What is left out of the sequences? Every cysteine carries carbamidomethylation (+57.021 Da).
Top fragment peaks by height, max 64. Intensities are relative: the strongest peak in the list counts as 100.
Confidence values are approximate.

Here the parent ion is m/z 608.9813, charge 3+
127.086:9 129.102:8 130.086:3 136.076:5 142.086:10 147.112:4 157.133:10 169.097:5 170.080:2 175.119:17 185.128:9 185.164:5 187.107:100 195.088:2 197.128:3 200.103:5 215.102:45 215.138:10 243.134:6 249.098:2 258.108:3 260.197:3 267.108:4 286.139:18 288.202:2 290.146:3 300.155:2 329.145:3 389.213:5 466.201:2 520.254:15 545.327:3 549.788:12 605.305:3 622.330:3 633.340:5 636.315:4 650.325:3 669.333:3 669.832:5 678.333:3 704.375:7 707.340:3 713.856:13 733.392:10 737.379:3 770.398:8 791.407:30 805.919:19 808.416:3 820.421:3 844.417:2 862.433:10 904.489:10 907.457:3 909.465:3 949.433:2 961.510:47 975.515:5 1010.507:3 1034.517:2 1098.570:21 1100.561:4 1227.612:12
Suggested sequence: DVALAQEHGISAIMVDR
Reliability: confident
Other candidates: -
Mods: none
Elemental formula: C77H129N23O26S
Monoisotopic mass: 1823.9200 Da
Bond coverage: 15 of 16
Protein: Gamma-glutamyl phosphate reductase (proA, Q8DVM9)
Taxon: Streptococcus mutans
Precursor neutral mass: 1823.922 Da
What each peak is:
127.086 9 ?
129.102 8 ?
130.086 3 ?
136.076 5 ?
142.086 10 ?
147.112 4 ?
157.133 10 internal AL-CO
169.097 5 ?
170.080 2 ?
175.119 17 y1
185.128 9 internal AL
185.164 5 ?
187.107 100 a2
195.088 2 internal HG
197.128 3 ?
200.103 5 internal AQ
215.102 45 b2
215.138 10 ?
243.134 6 ?
249.098 2 internal EH-H2O
258.108 3 internal QE
260.197 3 ?
267.108 4 internal EH
286.139 18 b3
288.202 2 ?
290.146 3 y2
300.155 2 ?
329.145 3 internal AQE
389.213 5 y3
466.201 2 internal AQEH
520.254 15 y4
545.327 3 ?
549.788 12 y10++
605.305 3 y11-H2O++
622.330 3 ?
633.340 5 y5
636.315 4 ?
650.325 3 ?
669.333 3 y12-H2O++
669.832 5 y12-NH3++
678.333 3 y12++
704.375 7 y6
707.340 3 ?
713.856 13 y13++
733.392 10 ?
737.379 3 ?
770.398 8 y14++
791.407 30 y7
805.919 19 y15++
808.416 3 ?
820.421 3 ?
844.417 2 ?
862.433 10 ?
904.489 10 y8
907.457 3 ?
909.465 3 ?
949.433 2 ?
961.510 47 y9
975.515 5 ?
1010.507 3 ?
1034.517 2 b10
1098.570 21 y10
1100.561 4 ?
1227.612 12 y11
Likely also present: LVSASTGAMTTALDQAYK (3+), giving 147.112 is y1; 737.379 is y6; 808.416 is y7; 909.465 is y8; 1010.507 is y9

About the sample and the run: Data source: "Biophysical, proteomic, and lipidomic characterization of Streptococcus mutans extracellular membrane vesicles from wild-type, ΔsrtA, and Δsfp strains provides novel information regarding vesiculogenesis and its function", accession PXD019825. Source species: Streptococcus mutans serotype C. Conditions of this sample: material: cytoplasmic membrane; medium: Terleckyj defined medium; genotype: srtA deletion. Digestion protease: trypsin. Data were collected on Q Exactive HF.